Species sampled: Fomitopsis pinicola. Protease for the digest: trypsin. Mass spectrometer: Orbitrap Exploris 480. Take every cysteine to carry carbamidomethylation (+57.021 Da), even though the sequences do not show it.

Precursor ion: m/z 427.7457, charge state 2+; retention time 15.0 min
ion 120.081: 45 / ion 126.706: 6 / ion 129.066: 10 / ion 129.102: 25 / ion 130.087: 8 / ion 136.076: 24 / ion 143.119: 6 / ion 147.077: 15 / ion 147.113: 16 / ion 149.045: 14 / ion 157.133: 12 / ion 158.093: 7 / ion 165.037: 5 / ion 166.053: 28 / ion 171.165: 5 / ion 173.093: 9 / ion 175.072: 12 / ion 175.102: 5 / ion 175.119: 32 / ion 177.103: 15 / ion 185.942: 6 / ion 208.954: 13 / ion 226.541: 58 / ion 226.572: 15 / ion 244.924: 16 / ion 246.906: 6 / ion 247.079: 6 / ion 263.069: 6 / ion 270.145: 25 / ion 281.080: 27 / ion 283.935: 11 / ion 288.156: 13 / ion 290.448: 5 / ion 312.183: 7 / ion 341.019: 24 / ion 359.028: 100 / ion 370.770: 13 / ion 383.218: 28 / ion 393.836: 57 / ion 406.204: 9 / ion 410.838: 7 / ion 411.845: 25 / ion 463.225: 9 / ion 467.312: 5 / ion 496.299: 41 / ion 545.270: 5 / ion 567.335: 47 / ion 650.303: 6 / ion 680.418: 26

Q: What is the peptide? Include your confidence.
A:
#1 SSLAIAHR	0.99

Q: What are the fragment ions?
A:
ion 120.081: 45 none / ion 126.706: 6 none / ion 129.066: 10 none / ion 129.102: 25 none / ion 130.087: 8 none / ion 136.076: 24 none / ion 143.119: 6 none / ion 147.077: 15 a2 / ion 147.113: 16 none / ion 149.045: 14 none / ion 157.133: 12 none / ion 158.093: 7 y1-NH3 / ion 165.037: 5 none / ion 166.053: 28 none / ion 171.165: 5 none / ion 173.093: 9 none / ion 175.072: 12 b2 / ion 175.102: 5 none / ion 175.119: 32 y1 / ion 177.103: 15 none / ion 185.942: 6 none / ion 208.954: 13 none / ion 226.541: 58 none / ion 226.572: 15 none / ion 244.924: 16 none / ion 246.906: 6 none / ion 247.079: 6 none / ion 263.069: 6 none / ion 270.145: 25 b3-H2O / ion 281.080: 27 none / ion 283.935: 11 none / ion 288.156: 13 b3 / ion 290.448: 5 none / ion 312.183: 7 y2 / ion 341.019: 24 none / ion 359.028: 100 none / ion 370.770: 13 none / ion 383.218: 28 y3 / ion 393.836: 57 none / ion 406.204: 9 none / ion 410.838: 7 none / ion 411.845: 25 none / ion 463.225: 9 none / ion 467.312: 5 none / ion 496.299: 41 y4 / ion 545.270: 5 none / ion 567.335: 47 y5 / ion 650.303: 6 none / ion 680.418: 26 y6

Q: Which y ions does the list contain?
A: y1, y2, y3, y4, y5 and y6.

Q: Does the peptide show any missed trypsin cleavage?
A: No.

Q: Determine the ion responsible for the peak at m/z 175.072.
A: It is b2 at m/z 175.072: the first 2 residues (SS), charge 1+.

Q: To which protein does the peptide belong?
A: P-loop containing nucleoside triphosphate hydrolase protein (DAEQUDRAFT_729431, A0A165NNW1, Daedalea quercina), residues 805 to 812; number of other genes with the same peptide: 2.